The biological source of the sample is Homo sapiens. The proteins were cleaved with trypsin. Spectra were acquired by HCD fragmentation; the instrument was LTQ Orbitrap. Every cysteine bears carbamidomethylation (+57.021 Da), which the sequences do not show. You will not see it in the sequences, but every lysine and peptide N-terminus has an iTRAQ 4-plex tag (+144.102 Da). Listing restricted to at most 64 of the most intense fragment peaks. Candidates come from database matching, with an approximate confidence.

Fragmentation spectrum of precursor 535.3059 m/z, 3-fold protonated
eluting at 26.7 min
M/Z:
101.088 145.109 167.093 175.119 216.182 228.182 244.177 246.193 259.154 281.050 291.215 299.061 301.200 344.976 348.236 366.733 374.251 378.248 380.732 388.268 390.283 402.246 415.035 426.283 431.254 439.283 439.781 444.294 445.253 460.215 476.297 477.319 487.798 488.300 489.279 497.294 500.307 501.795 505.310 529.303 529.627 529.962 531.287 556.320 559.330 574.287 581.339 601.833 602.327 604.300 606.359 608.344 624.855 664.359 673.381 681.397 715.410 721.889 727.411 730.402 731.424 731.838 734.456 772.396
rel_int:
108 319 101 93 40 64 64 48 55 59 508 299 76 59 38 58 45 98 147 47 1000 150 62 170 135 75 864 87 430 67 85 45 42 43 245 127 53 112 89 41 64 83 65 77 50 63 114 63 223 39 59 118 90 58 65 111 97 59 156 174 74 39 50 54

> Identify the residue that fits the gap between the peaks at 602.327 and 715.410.
The interval measures 113.083 and matches leucine or isoleucine (L/I), residue mass 113.084.

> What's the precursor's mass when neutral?
1602.896 Da; that is (m/z − 1.00728) times 3.

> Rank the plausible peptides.
  NTKQEIAEINR (prob. 99%)

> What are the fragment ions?
445.253 b5^2 | 145.109 whole tag | 602.327 y5 | 402.246 y3 | 380.732 b4^2 | 501.795 b6^2 | 715.410 y6 | 175.119 y1 | 529.962 p-NH3^3 isotope | 531.287 y4 | 673.381 y10^2 | 529.627 p-NH3^3 | 601.833 b8^2 | 259.154 b1 | 529.303 p-H2O^3

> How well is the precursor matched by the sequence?
The calculated m/z equals 535.3050; accordingly, the error equals +1.6 ppm.

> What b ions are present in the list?
b1, b4, b5, b6 and b8.

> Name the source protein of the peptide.
Keratin, type II cytoskeletal 6A (KRT6A, P02538), residues 376 to 386 (shared; other genes: 2).

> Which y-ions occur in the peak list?
y1, y3, y4, y5, y6 and y10.